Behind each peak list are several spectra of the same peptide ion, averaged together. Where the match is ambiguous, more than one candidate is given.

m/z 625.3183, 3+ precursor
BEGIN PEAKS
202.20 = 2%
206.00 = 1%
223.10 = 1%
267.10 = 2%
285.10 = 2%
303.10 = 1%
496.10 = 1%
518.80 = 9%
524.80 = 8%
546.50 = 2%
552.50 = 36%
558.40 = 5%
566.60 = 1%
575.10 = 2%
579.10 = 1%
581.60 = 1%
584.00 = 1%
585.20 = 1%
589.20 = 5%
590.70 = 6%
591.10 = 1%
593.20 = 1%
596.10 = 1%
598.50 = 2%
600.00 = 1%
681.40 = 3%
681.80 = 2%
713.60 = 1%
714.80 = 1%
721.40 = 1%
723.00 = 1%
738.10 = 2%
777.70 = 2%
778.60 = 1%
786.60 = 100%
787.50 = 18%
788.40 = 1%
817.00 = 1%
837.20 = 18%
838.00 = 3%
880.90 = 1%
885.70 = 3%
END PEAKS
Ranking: {"NSTPLTNGVTSSGHQVFK": "probable, 90%"}
Elemental formula: C80H128N24O28
Intensity explained: 72%
From protein: Probable guanine deaminase (SPCC1672.03c, O14057)
Taxon: Schizosaccharomyces pombe
Order not fixed by the main ion series: N1-S2, T6-K18
What each peak is: {"285.10": "b(3)-H2O", "518.80": "y(15)-H2O 3+", "524.80": "y(15) 3+", "552.50": "y(16)-H2O 3+", "558.40": "y(16) 3+", "681.40": "y(13) 2+", "738.10": "y(14) 2+", "786.60": "y(15) 2+", "837.20": "y(16) 2+"}

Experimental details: Sample source (organism): Schizosaccharomyces pombe. Fragmentation method: CID. Fragments were measured at unit resolution, so match them within 0.5 m/z.